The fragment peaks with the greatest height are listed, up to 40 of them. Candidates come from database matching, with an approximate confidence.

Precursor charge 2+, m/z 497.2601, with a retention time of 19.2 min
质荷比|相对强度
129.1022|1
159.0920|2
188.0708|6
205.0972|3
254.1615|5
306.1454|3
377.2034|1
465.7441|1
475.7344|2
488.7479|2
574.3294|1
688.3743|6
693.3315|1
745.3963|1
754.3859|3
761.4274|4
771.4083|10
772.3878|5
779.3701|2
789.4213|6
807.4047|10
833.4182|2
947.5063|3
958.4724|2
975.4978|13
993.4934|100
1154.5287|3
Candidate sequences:
  RSKTTNTW, probable
Modifications: none
Calculated mass: 992.5039 Da
Precursor error: +1.7 ppm
Backbone bonds with an ion: 3 of 7
Protein match: Fas apoptotic inhibitory molecule 1 (FAIM, Q9NVQ4)
Species: Homo sapiens
Observed mass: 992.506 Da
Order not shown by the fragments: R1-T5
Labelled peaks:
y1: 205.0972
y2: 306.1454
b5: 574.3294
b6: 688.3743
b7: 789.4213
b7-18: 771.4083
b7-17: 772.3878
a7: 761.4274
p-17^2: 488.7479
imm W: 159.0920

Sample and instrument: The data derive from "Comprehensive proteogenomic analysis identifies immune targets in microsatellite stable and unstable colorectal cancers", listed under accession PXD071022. The specimen is from Homo sapiens. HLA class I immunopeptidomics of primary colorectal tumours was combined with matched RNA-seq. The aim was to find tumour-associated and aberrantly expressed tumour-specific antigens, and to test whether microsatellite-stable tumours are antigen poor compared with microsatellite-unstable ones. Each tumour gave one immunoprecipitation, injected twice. Sample details: material: primary tumor tissue (colon); clinical group: colorectal adenocarcinoma; extract: HLA class I peptides (W6/32 immunoprecipitation). No protease step here; the peptides were measured undigested. The instrument was Orbitrap Ascend.